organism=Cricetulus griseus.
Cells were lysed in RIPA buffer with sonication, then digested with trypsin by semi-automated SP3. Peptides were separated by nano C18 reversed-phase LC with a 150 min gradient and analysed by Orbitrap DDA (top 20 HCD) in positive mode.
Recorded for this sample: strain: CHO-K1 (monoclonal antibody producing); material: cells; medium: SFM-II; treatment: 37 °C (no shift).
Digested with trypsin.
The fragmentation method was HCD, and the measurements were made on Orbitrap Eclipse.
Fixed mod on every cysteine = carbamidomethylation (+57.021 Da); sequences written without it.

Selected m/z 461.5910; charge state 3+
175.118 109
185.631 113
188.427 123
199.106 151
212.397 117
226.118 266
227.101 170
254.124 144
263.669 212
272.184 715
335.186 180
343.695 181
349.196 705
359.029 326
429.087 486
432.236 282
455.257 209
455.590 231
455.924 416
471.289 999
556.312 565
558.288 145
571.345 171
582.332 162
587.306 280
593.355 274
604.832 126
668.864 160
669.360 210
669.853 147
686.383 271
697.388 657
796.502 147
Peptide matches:
#1 KKGSAVDPEPQVK [90%]
Modifications: none; Chemical formula: C60H103N17O20; Precursor error: -3.9 ppm; Matched intensity: 53%; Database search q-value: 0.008; Protein: Heterochromatin protein 1-binding protein 3 (Hp1bp3, G3I486); Location: 245-257; Protein's organism: Cricetulus griseus; Observed mass: 1381.751 Da
Peak identities:
- 471.289: y4
- 697.388: y6
- 349.196: y6²⁺
- 571.345: b6
- 686.383: b7
- 343.695: b7²⁺
- 582.332: y5-H2O
- 455.257: b5-NH3
- 669.360: b7-NH3
- 335.186: b7-NH3²⁺
- 455.590: parent-H2O³⁺
- 455.924: parent-NH3³⁺
- 199.106: int(PE-CO)
- 226.118: int(PQ)
- 227.101: int(PE)